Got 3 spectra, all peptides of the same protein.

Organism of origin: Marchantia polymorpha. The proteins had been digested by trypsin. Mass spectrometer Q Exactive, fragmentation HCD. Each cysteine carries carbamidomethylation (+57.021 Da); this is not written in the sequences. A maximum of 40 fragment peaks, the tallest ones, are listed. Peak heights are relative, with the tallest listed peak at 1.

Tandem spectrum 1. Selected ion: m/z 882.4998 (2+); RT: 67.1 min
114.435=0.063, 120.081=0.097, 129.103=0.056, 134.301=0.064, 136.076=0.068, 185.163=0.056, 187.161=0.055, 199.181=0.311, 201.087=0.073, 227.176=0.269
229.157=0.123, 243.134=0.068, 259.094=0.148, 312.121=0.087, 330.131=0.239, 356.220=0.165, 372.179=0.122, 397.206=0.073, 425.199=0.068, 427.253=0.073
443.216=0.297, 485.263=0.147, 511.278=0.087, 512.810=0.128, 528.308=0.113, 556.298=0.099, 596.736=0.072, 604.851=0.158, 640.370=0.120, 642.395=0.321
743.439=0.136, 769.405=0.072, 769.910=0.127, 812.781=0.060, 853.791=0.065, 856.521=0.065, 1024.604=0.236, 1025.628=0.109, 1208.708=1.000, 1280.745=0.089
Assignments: 642.395 is y5 | 743.439 is y6 | 856.521 is y7 | 1024.604 is y9 | 512.810 is y9++ | 1208.708 is y11 | 604.851 is y11++ | 640.370 is y12++ | 769.405 is y14++ | 227.176 is b2 | 356.220 is b3 | 485.263 is b4 | 556.298 is b5 | 129.103 is y1-H2O | 528.308 is y4-NH3 | 199.181 is a2 | 201.087 is int EA | 243.134 is int LE | 259.094 is int EE | 312.121 is int EEA-H2O | 330.131 is int EEA | 372.179 is int LEE | 443.216 is int LEEA | 769.910 is y14++ iso1
Interpretation: LLEEAPSPALTPELRK
Match confidence: 99%

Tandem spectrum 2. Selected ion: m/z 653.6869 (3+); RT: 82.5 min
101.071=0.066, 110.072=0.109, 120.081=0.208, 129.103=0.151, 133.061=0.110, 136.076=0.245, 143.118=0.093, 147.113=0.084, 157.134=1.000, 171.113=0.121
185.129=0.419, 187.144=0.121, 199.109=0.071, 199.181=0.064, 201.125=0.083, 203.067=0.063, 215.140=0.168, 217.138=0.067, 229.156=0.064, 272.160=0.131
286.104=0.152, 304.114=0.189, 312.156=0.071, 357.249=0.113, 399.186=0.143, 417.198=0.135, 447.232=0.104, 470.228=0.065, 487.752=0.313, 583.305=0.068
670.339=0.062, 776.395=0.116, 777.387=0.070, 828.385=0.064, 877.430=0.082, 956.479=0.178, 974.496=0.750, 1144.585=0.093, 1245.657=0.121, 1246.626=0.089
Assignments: 147.113 is y1 | 447.232 is y3 | 776.395 is y6 | 877.430 is y7 | 974.496 is y8 | 487.752 is y8++ | 1144.585 is y10 | 1245.657 is y11 | 185.129 is b2 | 272.160 is b3 | 129.103 is y1-H2O | 956.479 is y8-H2O | 470.228 is b5-H2O | 583.305 is b6-H2O | 157.134 is a2 | 143.118 is int GI-CO | 171.113 is int GI | 187.144 is int TI-CO | 199.109 is int PT | 201.125 is int LS | 203.067 is int SD | 215.140 is int TI | 286.104 is int SDT-H2O | 304.114 is int SDT | 417.198 is int LSDT | 110.072 is imm(H) | 136.076 is imm(Y)
Interpretation: ALSDTIITGIPTTLDYHK
Match confidence: 99%

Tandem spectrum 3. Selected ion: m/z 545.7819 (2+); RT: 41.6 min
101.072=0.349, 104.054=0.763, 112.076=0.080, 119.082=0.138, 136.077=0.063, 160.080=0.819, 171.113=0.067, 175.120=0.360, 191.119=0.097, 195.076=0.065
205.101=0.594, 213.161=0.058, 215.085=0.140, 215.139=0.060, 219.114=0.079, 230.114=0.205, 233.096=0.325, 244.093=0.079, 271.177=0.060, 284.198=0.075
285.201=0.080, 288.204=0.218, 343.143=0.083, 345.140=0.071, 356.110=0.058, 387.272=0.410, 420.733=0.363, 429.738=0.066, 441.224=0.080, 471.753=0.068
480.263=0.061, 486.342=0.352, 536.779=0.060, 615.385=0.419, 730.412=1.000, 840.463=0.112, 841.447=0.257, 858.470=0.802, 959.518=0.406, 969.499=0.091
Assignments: 175.120 is y1 | 288.204 is y2 | 387.272 is y3 | 486.342 is y4 | 615.385 is y5 | 730.412 is y6 | 858.470 is y7 | 429.738 is y7++ | 959.518 is y8 | 480.263 is y8++ | 233.096 is b2 | 271.177 is y2-NH3 | 840.463 is y7-H2O | 841.447 is y7-NH3 | 420.733 is y7-H2O++ | 471.753 is y8-NH3++ | 215.085 is b2-H2O | 343.143 is b3-H2O | 205.101 is a2 | 536.779 is prec-H2O++ | 213.161 is int VI | 230.114 is int TQ | 244.093 is int QD | 345.140 is int TQD | 101.072 is imm(Q) | 104.054 is imm(M)
Interpretation: MTQDEVVIR
Match confidence: 99%

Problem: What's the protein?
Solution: Biotin carboxylase (AXG93_669s1170, A0A176W9Z8).

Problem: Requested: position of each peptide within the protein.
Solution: LLEEAPSPALTPELRK (335-350), MTQDEVVIR (421-429), ALSDTIITGIPTTLDYHK (504-521).

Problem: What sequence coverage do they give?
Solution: Coverage 8% (43/567 residues).